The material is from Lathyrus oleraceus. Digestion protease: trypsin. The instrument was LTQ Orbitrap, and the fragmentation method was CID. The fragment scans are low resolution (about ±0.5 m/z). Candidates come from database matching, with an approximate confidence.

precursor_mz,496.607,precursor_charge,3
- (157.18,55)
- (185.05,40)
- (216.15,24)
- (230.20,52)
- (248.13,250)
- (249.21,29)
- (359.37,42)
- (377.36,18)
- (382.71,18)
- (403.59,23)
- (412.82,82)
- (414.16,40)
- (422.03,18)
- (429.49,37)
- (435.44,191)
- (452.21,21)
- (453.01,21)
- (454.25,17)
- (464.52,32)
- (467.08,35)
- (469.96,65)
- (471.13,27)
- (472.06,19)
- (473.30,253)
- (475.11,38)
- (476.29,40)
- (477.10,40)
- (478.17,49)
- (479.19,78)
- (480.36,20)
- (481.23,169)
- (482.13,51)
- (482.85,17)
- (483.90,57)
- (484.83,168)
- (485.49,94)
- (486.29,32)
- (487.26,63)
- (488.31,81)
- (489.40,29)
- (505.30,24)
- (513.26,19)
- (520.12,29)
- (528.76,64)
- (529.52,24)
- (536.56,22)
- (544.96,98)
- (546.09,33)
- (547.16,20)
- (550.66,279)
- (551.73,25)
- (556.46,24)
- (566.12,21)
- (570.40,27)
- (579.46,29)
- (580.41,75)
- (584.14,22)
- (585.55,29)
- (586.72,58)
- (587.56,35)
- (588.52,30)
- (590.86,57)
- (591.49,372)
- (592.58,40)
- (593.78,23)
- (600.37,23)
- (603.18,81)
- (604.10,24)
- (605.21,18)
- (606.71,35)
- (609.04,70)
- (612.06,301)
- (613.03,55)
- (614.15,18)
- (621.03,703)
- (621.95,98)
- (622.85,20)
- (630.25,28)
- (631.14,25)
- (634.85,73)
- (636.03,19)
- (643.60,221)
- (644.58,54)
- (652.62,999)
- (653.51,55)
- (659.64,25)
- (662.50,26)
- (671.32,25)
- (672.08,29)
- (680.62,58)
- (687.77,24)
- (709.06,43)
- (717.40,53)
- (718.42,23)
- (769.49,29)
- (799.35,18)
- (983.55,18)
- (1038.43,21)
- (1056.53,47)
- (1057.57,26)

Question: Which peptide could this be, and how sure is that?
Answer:
#1 ALSKLNSGPDKETK, 99%

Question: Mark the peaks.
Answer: {"a2+": 157.18, "b2+": 185.05, "y2+": 248.13, "y13+++": 473.30, "a5+": 485.49, "y9++ or y4-NH3+": 488.31, "y4+": 505.30, "y10++": 544.96, "y5-NH3+": 603.18, "y5-NH3+ 13C": 604.10, "b12-H2O++": 612.06, "b12++": 621.03, "y12-H2O++": 643.60, "y12++": 652.62, "y6+": 717.40, "y6+ 13C": 718.42, "b10+": 983.55}

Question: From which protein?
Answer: ATP synthase subunit gamma, mitochondrial (KIW84_040333, A0A9D4X9X4, Pisum sativum), residues 133 to 146.

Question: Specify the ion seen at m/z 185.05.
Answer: The ion observed at m/z 185.05 is b2+. It represents the first 2 residues (AL), charge 1+.

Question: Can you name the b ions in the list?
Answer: b2, b10 and b12.

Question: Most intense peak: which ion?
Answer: m/z 652.62 is labelled y12++, which refers to the last 12 residues (SKLNSGPDKETK), charge 2+.